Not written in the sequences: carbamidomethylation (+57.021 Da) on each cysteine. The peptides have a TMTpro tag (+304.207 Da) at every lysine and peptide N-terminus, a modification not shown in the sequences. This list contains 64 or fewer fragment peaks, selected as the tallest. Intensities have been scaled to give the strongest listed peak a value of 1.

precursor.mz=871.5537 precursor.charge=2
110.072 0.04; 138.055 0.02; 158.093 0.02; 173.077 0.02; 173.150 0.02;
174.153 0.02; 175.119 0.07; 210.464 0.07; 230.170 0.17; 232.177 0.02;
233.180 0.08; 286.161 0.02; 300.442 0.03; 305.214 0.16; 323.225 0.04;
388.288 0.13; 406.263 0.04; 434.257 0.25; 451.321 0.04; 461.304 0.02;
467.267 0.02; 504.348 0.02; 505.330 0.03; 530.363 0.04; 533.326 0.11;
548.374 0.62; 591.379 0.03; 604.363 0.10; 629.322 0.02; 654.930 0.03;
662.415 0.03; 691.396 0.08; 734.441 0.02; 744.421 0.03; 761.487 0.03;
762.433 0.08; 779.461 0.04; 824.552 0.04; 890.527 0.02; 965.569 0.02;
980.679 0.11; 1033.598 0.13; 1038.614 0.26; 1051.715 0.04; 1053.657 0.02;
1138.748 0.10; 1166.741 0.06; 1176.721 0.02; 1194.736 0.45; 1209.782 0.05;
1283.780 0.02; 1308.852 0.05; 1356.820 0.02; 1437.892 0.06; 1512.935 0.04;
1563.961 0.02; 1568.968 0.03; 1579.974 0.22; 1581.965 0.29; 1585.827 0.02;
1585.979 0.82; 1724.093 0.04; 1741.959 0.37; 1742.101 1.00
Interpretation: EVASAKPK 99%
Chemical formula: C60[13C]21H139N13[15N]6O21; Precursor mass error: +0.5 ppm; Matched intensity: 51%; Bond coverage: 7 of 7; Source protein: Deoxynucleoside triphosphate triphosphohydrolase SAMHD1 (SAMHD1, Q9Y3Z3); Position in protein: 479-486; Taxon: Homo sapiens; Measured neutral mass: 1741.093 Da
Peak assignments: prec+ = 1742.10 | y2+ = 548.37 | b6+ = 1194.74 | b1+ = 434.26 | intact tag = 305.21 | y3+ = 980.68 | b2+ = 533.33 | y5+ = 1138.75 | b3+ = 604.36 | b5+ = 762.43 | b4+ = 691.40 | a6+ = 1166.74 | y7+ = 1308.85 | y6+ = 1209.78 | y1+ = 451.32 | y2-H2O+ = 530.36 | a1+ = 406.26 | y4+ = 1051.72 | y7++ = 654.93 | a2+ = 505.33 | b5-H2O+ = 744.42 | int. SAK = 591.38 | int. ASAK = 662.42 | a5+ = 734.44 | b6-H2O+ = 1176.72

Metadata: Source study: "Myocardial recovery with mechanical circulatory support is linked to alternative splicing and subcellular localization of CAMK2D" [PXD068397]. The sample originates from Homo sapiens. Proteins were proteolysed with trypsin. Instrument: Q Exactive HF-X. Processing: isotope clusters collapsed and converted to charge 1; other peaks left as measured.